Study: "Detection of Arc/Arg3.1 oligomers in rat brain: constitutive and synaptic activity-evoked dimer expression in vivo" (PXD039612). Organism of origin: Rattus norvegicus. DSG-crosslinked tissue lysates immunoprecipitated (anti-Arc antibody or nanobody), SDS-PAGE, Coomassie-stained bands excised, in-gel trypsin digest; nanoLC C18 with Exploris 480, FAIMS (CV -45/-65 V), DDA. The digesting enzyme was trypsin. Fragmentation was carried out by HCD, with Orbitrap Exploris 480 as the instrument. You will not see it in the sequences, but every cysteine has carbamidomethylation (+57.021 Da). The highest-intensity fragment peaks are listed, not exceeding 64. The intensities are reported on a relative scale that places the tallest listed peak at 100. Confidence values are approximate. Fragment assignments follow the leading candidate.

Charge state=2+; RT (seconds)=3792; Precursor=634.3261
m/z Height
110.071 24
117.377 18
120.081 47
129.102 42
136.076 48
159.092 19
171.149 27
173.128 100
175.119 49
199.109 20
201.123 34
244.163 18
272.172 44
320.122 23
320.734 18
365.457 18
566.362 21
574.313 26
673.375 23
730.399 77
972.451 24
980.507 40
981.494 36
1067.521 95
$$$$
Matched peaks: y1+ +R 175.119; y4+ +NWV 574.313; y5+ +V 673.375; y6+ +G 730.399; y8+ +SY 980.507; y9+ +S 1067.521; b2+ +SL 201.123; a2+ 173.128; imm. Y 136.076; imm. W 159.092
Peptide matches:
1. SLSSYGVNWVR (prob. 99%)
Molecular formula: C57H86N16O17
Theoretical neutral mass: 1266.6357 Da
Precursor mass error: +1.5 ppm
Bonds covered: 6 of 10
Order not fixed by the main ion series: S1-L2, S4-Y5, N8-V10